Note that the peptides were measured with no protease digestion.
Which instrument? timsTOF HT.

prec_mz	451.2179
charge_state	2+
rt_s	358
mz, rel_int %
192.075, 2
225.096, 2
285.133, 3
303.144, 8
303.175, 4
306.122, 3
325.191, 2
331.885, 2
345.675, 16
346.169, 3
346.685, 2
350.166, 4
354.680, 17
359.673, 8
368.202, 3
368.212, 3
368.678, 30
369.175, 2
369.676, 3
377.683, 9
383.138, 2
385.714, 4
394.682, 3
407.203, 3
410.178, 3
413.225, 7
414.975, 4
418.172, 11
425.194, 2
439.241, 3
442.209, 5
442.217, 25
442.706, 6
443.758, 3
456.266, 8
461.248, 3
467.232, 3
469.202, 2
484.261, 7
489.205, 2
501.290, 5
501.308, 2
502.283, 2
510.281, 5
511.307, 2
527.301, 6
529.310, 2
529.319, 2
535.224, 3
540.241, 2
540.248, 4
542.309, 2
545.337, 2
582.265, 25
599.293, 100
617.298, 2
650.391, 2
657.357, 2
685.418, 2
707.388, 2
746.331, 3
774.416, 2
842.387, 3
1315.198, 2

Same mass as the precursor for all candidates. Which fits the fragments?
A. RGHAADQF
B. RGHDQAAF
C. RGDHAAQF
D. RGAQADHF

Candidate D, RGAQADHF.

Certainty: confident, 98%
Interpreted peaks: {"285.13": "y2-18", "303.14": "y2", "359.67": "b7-18^2+", "368.68": "b7^2+", "413.23": "b4", "418.17": "y3", "442.21": "prec-18^2+", "442.71": "prec-17^2+", "456.27": "a5", "467.23": "b5-17", "484.26": "b5", "489.21": "y4", "582.27": "b6-17", "599.29": "b6"}